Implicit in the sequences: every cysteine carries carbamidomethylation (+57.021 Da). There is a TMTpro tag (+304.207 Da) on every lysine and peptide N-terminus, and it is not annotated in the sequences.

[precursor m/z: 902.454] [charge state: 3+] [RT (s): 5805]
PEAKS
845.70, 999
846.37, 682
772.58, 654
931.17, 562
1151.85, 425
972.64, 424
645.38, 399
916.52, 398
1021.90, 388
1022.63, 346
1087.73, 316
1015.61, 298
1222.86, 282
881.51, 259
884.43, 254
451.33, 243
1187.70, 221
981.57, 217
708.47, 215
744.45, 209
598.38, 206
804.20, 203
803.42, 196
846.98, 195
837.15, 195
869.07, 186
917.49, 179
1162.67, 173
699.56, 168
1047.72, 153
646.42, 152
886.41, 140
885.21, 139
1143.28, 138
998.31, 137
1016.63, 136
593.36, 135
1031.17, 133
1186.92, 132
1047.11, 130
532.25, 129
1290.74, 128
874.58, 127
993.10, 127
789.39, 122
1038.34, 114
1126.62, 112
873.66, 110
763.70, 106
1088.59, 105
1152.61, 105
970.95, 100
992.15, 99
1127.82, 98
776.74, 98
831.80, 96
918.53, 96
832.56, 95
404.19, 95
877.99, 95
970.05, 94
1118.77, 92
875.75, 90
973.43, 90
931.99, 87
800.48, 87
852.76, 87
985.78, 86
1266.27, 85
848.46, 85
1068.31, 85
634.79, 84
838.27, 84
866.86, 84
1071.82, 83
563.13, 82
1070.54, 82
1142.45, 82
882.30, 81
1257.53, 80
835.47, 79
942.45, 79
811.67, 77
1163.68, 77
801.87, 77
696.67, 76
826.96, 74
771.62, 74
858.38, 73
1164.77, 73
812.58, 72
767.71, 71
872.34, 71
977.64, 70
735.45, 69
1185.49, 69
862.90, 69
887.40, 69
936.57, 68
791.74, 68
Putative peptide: DGHADAAQDTEQFVATVLQAASR
P(correct): 99%
Monoisotopic mass: 2704.3377 Da | Cleavages seen: 15 of 22 | Protein: Integrator complex assembly factor BRAT1 (BRAT1, Q6PJG6) | Organism: Homo sapiens | Precursor neutral mass: 2704.340 Da | Stretches of unproven order: D1-D5, T10-E11
Annotated peaks: 404.19 is y(4); 532.25 is y(5); 593.36 is b(9)^2; 645.38 is y(6); 646.42 is y(6) iso1; 708.47 is b(11)^2; 744.45 is y(7); 772.58 is b(12)^2; 800.48 is b(5); 846.37 is b(13)^2; 916.52 is y(9); 917.49 is y(9) iso1; 931.17 is b(15)^2; 942.45 is b(7); 972.64 is b(16)-H2O^2; 981.57 is b(16)^2; 1015.61 is y(10); 1016.63 is y(10) iso1; 1031.17 is b(17)^2; 1070.54 is b(8); 1087.73 is b(18)^2; 1151.85 is b(19)^2; 1162.67 is y(11); 1163.68 is y(11) iso1; 1185.49 is b(9); 1222.86 is b(21)^2; 1266.27 is b(22)^2; 1290.74 is y(12)

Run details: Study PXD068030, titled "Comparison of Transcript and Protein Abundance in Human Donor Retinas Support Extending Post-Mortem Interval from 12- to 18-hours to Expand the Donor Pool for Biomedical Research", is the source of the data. The sample originates from Homo sapiens. Sample conditions: material: retina (macular punch inferior to fovea); mixed in multiplex: post-mortem interval 12 h and 18 h, 7 donors; fraction: high pH fraction 25% acetonitrile. Digestion was done with trypsin. MS/MS on Orbitrap Eclipse, fragmentation by CID. MS2 resolution: low (0.5 m/z tolerance).